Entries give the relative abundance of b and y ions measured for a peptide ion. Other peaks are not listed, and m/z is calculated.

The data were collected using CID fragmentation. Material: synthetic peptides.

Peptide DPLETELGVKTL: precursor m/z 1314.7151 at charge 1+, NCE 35
<peaks>
1199.688; 100% y11,
954.478; 39% b9,
1183.620; 26% b11,
855.409; 24% b8,
798.388; 14% b7,
860.509; 7% y8,
685.304; 6% b6,
630.419; 5% y6,
989.551; 4% y9,
1102.635; 4% y10,
455.214; 2% b4,
517.334; 2% y5,
759.461; 2% y7,
1082.573; 2% b10,
556.261; 1% b5
</peaks>

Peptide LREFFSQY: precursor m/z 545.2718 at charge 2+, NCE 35
<peaks>
908.462; 100% b7,
693.372; 76% b5,
454.735; 60% b7^2,
780.404; 36% b6,
182.081; 35% y1,
397.172; 29% y3,
399.235; 14% b3,
310.140; 13% y2,
270.192; 11% b2,
820.351; 11% y6,
390.706; 7% b6^2,
488.730; 4% y7^2,
691.309; 2% y5,
347.190; 1% b5^2
</peaks>

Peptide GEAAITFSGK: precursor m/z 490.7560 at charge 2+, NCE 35
<peaks>
539.282; 100% y5,
652.366; 80% y6,
794.441; 78% y8,
442.230; 64% b5,
462.245; 50% y9^2,
723.404; 48% y7,
329.146; 38% b4,
438.235; 32% y4,
258.108; 30% b3,
187.071; 28% b2,
543.277; 22% b6,
834.399; 22% b9,
397.724; 16% y8^2,
291.166; 12% y3,
690.346; 10% b7,
362.205; 8% y7^2,
777.378; 8% b8,
147.113; 6% y1,
204.134; 6% y2,
326.687; 4% y6^2,
270.145; 2% y5^2
</peaks>

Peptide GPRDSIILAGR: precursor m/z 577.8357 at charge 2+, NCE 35
<peaks>
529.346; 100% y5,
729.462; 58% y7,
844.489; 53% y8,
739.410; 35% b7,
426.210; 30% b4,
852.494; 30% b8,
416.262; 21% y4,
549.325; 21% y10^2,
980.552; 21% b10,
923.531; 19% b9,
642.430; 14% y6,
175.119; 12% y1,
626.326; 12% b6,
311.183; 9% b3,
500.799; 9% y9^2,
303.178; 7% y3,
462.269; 5% b9^2,
490.780; 5% b10^2,
513.242; 5% b5,
232.140; 2% y2
</peaks>

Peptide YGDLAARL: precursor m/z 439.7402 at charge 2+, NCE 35
<peaks>
430.277; 100% y4,
359.240; 47% y3,
336.119; 44% b3,
658.388; 31% y6,
543.361; 27% y5,
374.193; 23% b7^2,
520.240; 22% b5,
221.092; 17% b2,
715.410; 16% y7,
449.203; 12% b4,
747.378; 10% b7,
288.203; 9% y2,
591.277; 4% b6,
132.102; 2% y1
</peaks>

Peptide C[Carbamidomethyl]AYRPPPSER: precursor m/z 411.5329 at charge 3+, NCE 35
<peaks>
501.262; 100% y8^2,
536.780; 21% y9^2,
488.246; 18% y4,
341.680; 12% y6^2,
391.194; 12% y3,
324.650; 11% b5^2,
373.176; 8% b6^2,
551.240; 8% b4,
232.075; 7% b2,
419.730; 7% y7^2,
395.138; 6% b3,
175.119; 4% y1,
276.123; 4% b4^2,
682.352; 4% y6,
293.153; 3% y5^2,
529.740; 3% b9^2,
585.299; 3% y5,
421.703; 1% b7^2
</peaks>

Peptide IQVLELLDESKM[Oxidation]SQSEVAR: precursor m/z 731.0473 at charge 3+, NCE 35
<peaks>
975.496; 100% y17^2,
925.962; 44% y16^2,
869.420; 15% y15^2,
804.898; 9% y14^2,
561.299; 7% y5,
691.814; 7% y12^2,
748.357; 7% y13^2,
815.921; 6% b14^2,
1039.525; 6% y18^2,
242.150; 5% b2,
341.218; 4% b3,
634.858; 4% b11^2,
689.358; 4% y6,
696.429; 4% b6,
708.376; 4% b12^2,
809.513; 4% b7,
569.780; 3% y10^2,
583.345; 3% b5,
859.438; 3% b15^2,
923.425; 3% y8,
924.540; 3% b8,
973.493; 3% b17^2,
526.264; 2% y9^2,
751.892; 2% b13^2,
776.390; 2% y7,
1009.012; 2% b18^2,
1053.583; 2% b9,
345.224; 1% y3,
454.302; 1% b4,
462.216; 1% y8^2,
474.267; 1% y4
</peaks>

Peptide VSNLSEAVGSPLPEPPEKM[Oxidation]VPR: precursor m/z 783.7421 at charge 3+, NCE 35
<peaks>
775.413; 100% y6,
968.496; 66% y18^2,
746.895; 48% y13^2,
824.940; 41% y15^2,
703.379; 40% y12^2,
860.459; 40% y16^2,
924.980; 26% y17^2,
485.263; 17% y8^2,
969.519; 17% y8,
598.311; 12% y10^2,
800.415; 12% b8,
701.346; 10% b7,
857.436; 9% b9,
1082.059; 8% y20^2,
1025.038; 7% y19^2,
944.468; 6% b10,
414.235; 4% b4,
630.309; 4% b6,
1380.701; 4% b14,
501.267; 3% b5,
916.475; 3% b18^2,
1125.575; 3% y21^2,
301.151; 2% b3,
654.853; 2% y11^2,
1039.527; 2% b20^2,
1154.605; 2% b12,
549.784; 1% y9^2
</peaks>

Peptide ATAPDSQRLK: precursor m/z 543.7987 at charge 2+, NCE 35
<peaks>
422.238; 100% y7^2,
457.756; 67% y8^2,
843.468; 34% y7,
631.389; 16% y5,
508.280; 8% y9^2,
940.485; 6% b9,
316.198; 5% y5^2,
914.505; 5% y8,
456.209; 4% b5,
746.416; 4% y6,
373.711; 3% y6^2,
416.298; 3% y3,
827.401; 3% b8,
414.204; 2% b8^2,
260.197; 1% y2,
470.746; 1% b9^2
</peaks>

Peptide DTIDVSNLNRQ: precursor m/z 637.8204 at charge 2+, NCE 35
<peaks>
731.379; 100% y6,
417.220; 57% y3,
544.261; 55% b5,
530.305; 49% y4,
1128.564; 49% b10,
564.786; 37% b10^2,
945.475; 35% y8,
473.241; 31% y8^2,
858.420; 29% b8,
445.193; 23% b4,
303.178; 20% y2,
830.448; 20% y7,
644.347; 17% y5,
972.463; 11% b9,
580.307; 8% y10^2,
217.082; 6% b2,
330.166; 6% b3,
745.336; 5% b7,
366.193; 3% y6^2,
631.293; 2% b6,
1058.559; 2% y9
</peaks>

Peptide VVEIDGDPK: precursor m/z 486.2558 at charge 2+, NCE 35
<peaks>
773.368; 100% y7,
728.346; 34% b7,
199.144; 24% b2,
244.166; 24% y2,
644.325; 21% y6,
531.241; 14% y5,
328.187; 10% b3,
441.271; 7% b4,
387.187; 6% y7^2,
416.214; 6% y4,
556.298; 5% b5,
359.193; 3% y3,
436.722; 3% y8^2,
872.436; 3% y8,
613.319; 1% b6
</peaks>